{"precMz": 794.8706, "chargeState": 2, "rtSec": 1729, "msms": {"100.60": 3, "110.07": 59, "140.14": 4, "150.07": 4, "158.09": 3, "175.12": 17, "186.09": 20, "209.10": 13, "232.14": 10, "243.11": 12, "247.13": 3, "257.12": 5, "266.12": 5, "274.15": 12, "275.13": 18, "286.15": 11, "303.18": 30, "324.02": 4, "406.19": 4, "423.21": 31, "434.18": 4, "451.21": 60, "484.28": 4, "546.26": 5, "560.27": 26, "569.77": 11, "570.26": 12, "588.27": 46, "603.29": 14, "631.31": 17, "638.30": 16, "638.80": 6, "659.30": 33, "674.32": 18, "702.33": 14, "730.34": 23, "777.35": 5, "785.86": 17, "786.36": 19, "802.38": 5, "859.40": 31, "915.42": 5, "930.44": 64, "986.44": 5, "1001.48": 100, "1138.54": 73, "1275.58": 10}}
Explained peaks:
mz,ion
175.12,y1 +R
232.14,y2 +G
303.18,y3 +A
546.26,y5 +NE
603.29,y6 +G
674.32,y7 +A
802.38,y8 +Q
859.40,y9 +G
930.44,y10 +A
1001.48,y11 +A
1138.54,y12 +H
569.77,y12 2+
1275.58,y13 +H
638.30,y13 2+
702.33,y15 2+ +GA
186.09,b2 +GQ
243.11,b3 +G
451.21,b5 +AH
588.27,b6 +H
659.30,b7 +A
730.34,b8 +A
915.42,b10 +GQ
286.15,y3-NH3
434.18,b5-NH3
158.09,a2
423.21,a5
560.27,a6
631.31,a7
785.86,parent-H2O 2+
786.36,parent-NH3 2+
209.10,int. AH
247.13,int. HH-CO
257.12,int. QGA
266.12,int. GAH
275.13,int. HH
110.07,Imm-H
Putative peptide: GQGAHHAAGQAGNEAGR 0.99
Modified residues: none
Formula: C62H97N27O23
Theoretical neutral mass: 1587.7251 Da
Precursor error: +1.0 ppm
Share of listed intensity explained: 93%
Bonds covered: 14 of 16
Protein match: Suprabasin (SBSN, Q6UWP8)

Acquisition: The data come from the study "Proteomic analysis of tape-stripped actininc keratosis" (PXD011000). The sample was sourced from Homo sapiens. Sample conditions: material: skin stratum corneum (tape strip); clinical group: actinic keratosis lesion. The digest was prepared with trypsin. Instrument: Q Exactive; fragmentation: HCD.